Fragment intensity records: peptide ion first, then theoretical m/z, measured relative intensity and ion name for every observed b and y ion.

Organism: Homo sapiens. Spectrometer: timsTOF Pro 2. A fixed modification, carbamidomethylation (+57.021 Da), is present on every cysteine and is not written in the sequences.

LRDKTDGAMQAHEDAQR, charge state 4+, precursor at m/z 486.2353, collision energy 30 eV
413.694  100 "y7(2+)"; 489.242  85 "y4"; 494.748  79 "b9(2+)"; 543.243  74 "y9(2+)"
374.215  67 "y3"; 477.723  62 "y8(2+)"; 429.227  62 "b8(2+)"; 786.410  58 "b7"
513.314  55 "b4"; 1085.479  55 "y9"; 755.343  54 "y6"; 954.439  49 "y8"
607.273  44 "y11(2+)"; 826.380  43 "y7"; 385.219  38 "b3"; 618.284  37 "y5"
988.488  24 "b9"

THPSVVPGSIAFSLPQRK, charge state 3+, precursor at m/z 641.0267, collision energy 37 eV
528.325  100 "y4"; 621.336  89 "b6"; 728.441  75 "y6"; 946.547  60 "y8"
862.442  59 "b9"; 875.510  58 "y7"; 239.114  48 "b2"; 1300.737  44 "y12"
650.872  43 "y12(2+)"; 431.725  41 "b9(2+)"; 573.835  37 "y10(2+)"; 303.214  35 "y2"
364.724  34 "y6(2+)"; 488.267  34 "b10(2+)"; 264.666  33 "y4(2+)"; 336.167  31 "b3"
775.410  31 "b8"; 431.272  30 "y3"; 522.267  28 "b5"; 321.208  27 "y5(2+)"
438.259  26 "y7(2+)"; 641.409  25 "y5"; 975.526  21 "b10"; 473.777  21 "y8(2+)"
1193.631  20 "b12"; 1399.806  19 "y13"; 700.406  17 "y13(2+)"; 1146.663  16 "y10"
423.199  14 "b4"; 841.983  13 "y16(2+)"; 1059.631  13 "y9"; 1203.684  12 "y11"
1046.563  11 "b11"; 1585.906  9 "y15"; 597.319  6 "b12(2+)"

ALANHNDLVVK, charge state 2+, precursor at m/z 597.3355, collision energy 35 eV
687.404  100 "y6"; 507.267  98 "b5"; 256.166  78 "b3"; 736.337  70 "b7"
938.505  66 "y8"; 345.250  60 "y3"; 1009.543  60 "y9"; 824.462  59 "y7"
849.421  56 "b8"; 458.334  52 "y4"; 621.310  51 "b6"; 370.208  50 "b4"
948.490  44 "b9"; 1047.558  44 "b10"

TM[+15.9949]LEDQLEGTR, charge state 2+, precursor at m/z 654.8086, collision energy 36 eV
703.373  100 "y6"; 847.387  97 "b7"; 818.400  57 "y7"; 575.315  49 "y5"
333.188  45 "y3"; 1060.527  45 "y9"; 947.443  43 "y8"

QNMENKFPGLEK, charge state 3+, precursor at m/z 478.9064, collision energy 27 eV
653.827  100 "y11(2+)"; 690.382  84 "y6"; 466.764  62 "y8(2+)"; 276.155  53 "y2"
818.477  53 "y7"; 596.805  52 "y10(2+)"; 543.314  45 "y5"; 446.261  43 "y4"
503.192  35 "b4"; 389.239  28 "y3"; 745.330  14 "b6"; 243.109  8 "b2"

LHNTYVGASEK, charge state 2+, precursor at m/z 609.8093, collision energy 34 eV
968.468  100 "y9"; 1072.506  85 "b10"; 276.155  77 "y2"; 365.193  76 "b3"
753.378  61 "y7"; 434.225  58 "y4"

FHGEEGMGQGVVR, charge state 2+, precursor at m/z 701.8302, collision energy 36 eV
285.135  100 "b2"; 1118.526  67 "y11"; 600.241  53 "b5"; 471.199  50 "b4"
788.303  44 "b7"; 558.336  44 "y5"; 845.325  44 "b8"; 973.383  36 "b9"
1061.504  33 "y10"; 932.462  29 "y9"; 803.419  18 "y8"

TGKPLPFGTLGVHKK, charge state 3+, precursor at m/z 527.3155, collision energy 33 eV
511.335  100 "y4"; 341.224  82 "y6(2+)"; 497.308  80 "b5"; 798.451  79 "b8"
399.729  78 "b8(2+)"; 493.793  72 "y9(2+)"; 412.267  71 "y3"; 542.319  71 "y10(2+)"
839.510  64 "y8"; 986.578  57 "y9"; 594.361  54 "b6"; 391.748  49 "y7(2+)"
1293.768  45 "y12"; 568.357  45 "y5"; 1083.631  44 "y10"; 287.171  43 "b3"
681.441  36 "y6"; 384.224  33 "b4"; 598.861  33 "y11(2+)"; 782.488  33 "y7"
275.208  23 "y2"; 1196.715  18 "y11"; 899.499  13 "b9"; 741.429  7 "b7"

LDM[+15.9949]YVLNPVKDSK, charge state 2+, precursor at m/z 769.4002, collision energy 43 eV
673.388  100 "y6"; 576.335  63 "y5"; 477.267  49 "y4"; 539.217  48 "b4"
638.285  46 "b5"; 962.465  41 "b8"; 787.431  40 "y7"; 1309.682  35 "y11"
1189.629  30 "b10"; 900.515  29 "y8"; 751.370  26 "b6"; 865.412  25 "b7"
376.154  23 "b3"; 999.583  23 "y9"; 1391.688  22 "b12"; 1424.709  15 "y12"
1162.647  5 "y10"

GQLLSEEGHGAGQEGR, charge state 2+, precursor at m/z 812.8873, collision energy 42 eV
868.402  100 "y9"; 628.330  88 "b6"; 951.453  83 "b9"; 299.171  72 "b3"
814.394  47 "b8"; 757.373  44 "b7"; 811.381  43 "y8"; 674.322  42 "y7"
617.300  38 "y6"; 997.445  38 "y10"; 1126.487  38 "y11"; 412.255  36 "b4"
1079.512  36 "b11"; 546.263  34 "y5"; 1213.519  26 "y12"; 1393.634  14 "b14"

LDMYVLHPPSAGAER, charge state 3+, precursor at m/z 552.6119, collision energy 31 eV
771.872  100 "y14(2+)"; 461.230  80 "y9(2+)"; 1133.606  74 "y11"; 523.222  68 "b4"
567.307  62 "y11(2+)"; 784.395  56 "y8"; 714.359  45 "y13(2+)"; 622.291  43 "b5"
392.701  40 "y8(2+)"; 921.454  38 "y9"; 577.289  37 "b10(2+)"; 648.838  35 "y12(2+)"
687.342  32 "y7"; 360.159  16 "b3"

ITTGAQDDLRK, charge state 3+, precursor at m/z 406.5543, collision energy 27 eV
646.352  100 "y5"; 416.298  71 "y3"; 774.410  65 "y6"; 387.709  55 "y6(2+)"
902.469  49 "y8"; 1003.517  44 "y9"; 502.262  43 "y9(2+)"; 303.214  41 "y2"
531.325  12 "y4"

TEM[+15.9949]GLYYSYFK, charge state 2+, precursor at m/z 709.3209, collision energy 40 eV
1040.509  100 "y8"; 1187.544  94 "y9"; 544.277  89 "y4"; 378.133  80 "b3"
548.238  79 "b5"; 711.302  78 "b6"; 870.403  72 "y6"; 707.340  70 "y5"
294.181  64 "y2"; 1316.587  56 "y10"; 961.397  52 "b8"; 983.487  52 "y7"
457.245  48 "y3"; 231.098  45 "b2"; 435.154  39 "b4"

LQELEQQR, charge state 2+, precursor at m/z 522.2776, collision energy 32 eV
802.405  100 "y6"; 741.378  61 "b6"; 560.279  59 "y4"; 673.363  52 "y5"
431.236  19 "y3"